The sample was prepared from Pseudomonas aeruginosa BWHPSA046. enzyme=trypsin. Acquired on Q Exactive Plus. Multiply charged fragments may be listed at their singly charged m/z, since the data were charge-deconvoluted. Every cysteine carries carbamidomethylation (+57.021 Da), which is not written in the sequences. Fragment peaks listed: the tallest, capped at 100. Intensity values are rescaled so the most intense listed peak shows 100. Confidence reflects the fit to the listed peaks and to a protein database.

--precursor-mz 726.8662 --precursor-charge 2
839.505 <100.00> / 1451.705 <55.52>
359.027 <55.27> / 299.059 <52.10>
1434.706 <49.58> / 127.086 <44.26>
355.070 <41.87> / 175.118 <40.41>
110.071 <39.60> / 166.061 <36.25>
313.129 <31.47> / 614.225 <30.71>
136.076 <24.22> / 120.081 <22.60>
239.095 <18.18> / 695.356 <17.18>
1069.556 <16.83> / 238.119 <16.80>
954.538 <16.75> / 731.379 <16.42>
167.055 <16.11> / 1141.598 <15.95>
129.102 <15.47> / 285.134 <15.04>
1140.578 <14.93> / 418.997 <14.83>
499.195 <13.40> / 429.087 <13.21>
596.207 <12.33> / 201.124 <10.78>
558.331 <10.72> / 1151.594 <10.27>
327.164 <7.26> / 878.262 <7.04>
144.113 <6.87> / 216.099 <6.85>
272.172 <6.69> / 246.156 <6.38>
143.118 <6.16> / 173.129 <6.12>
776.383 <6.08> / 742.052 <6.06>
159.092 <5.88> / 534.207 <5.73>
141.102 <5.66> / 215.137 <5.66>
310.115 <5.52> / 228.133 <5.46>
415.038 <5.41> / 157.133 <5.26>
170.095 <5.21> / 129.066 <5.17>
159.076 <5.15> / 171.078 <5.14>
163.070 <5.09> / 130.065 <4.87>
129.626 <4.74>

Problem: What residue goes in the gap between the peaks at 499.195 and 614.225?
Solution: The spacing comes out at 115.030. That corresponds to aspartate (D), residue mass 115.027.

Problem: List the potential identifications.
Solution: [Formyl]-HFADDPAIVGGVAR
Chance of being right: 0.85

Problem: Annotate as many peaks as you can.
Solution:
y9	839.505
y1	175.118
Imm-H	110.071
b1	166.061
b2	313.129
b5	614.225
Imm-F	120.081
y11	1069.556
y10	954.538
a2	285.134
b4	499.195
b5-H2O	596.207
y6	558.331
y2	246.156
int GVA	228.133

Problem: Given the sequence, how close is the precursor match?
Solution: The calculated value is m/z 726.8651, and the resulting error is +1.5 ppm.

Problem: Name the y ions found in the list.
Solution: y1, y2, y6, y9, y10 and y11.